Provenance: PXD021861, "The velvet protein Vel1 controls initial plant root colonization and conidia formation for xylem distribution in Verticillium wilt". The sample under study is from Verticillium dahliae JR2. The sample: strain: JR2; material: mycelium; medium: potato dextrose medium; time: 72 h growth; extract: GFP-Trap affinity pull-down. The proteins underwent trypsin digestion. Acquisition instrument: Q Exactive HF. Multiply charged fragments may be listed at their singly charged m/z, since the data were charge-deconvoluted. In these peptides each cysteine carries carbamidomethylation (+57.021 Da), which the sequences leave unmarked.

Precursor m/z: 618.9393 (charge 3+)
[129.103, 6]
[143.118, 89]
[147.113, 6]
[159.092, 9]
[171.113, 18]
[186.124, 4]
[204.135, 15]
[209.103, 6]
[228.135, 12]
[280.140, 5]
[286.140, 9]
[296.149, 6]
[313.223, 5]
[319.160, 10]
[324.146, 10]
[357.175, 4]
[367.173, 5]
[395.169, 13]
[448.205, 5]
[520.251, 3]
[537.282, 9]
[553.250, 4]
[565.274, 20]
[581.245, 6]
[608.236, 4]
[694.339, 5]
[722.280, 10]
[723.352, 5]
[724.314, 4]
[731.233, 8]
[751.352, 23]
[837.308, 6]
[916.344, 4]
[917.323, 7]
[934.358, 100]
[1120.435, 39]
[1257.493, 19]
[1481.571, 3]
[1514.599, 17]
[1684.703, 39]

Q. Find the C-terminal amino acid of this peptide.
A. The residue is lysine (K).

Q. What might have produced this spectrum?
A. GIGIDAAHWPDNCEDGK
How sure: 99%

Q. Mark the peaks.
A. y1-H2O (129.103), a2 (143.118), y1 (147.113), immonium W (159.092), b2 (171.113), y2-H2O (186.124), y2 (204.135), int(AH) (209.103), b3 (228.135), int(AAH) (280.140), int(GID) (286.140), int(HW-CO) (296.149), y3 (319.160), int(HW) (324.146), int(GIDA) (357.175), int(DAAH) (395.169), y4 (448.205), y5 (608.236), y6 (722.280), int(PDNCED) (731.233), y7 (837.308), y8-H2O (916.344), y8-NH3 (917.323), y8 (934.358), y9 (1120.435), y10 (1257.493), y13 (1514.599), y15 (1684.703)

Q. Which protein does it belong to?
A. Phosphatidylinositol-specific phospholipase C X domain-containing protein (VDGE_03270, A0A444RY24), residues 316 to 332 (shared; other genes: 1).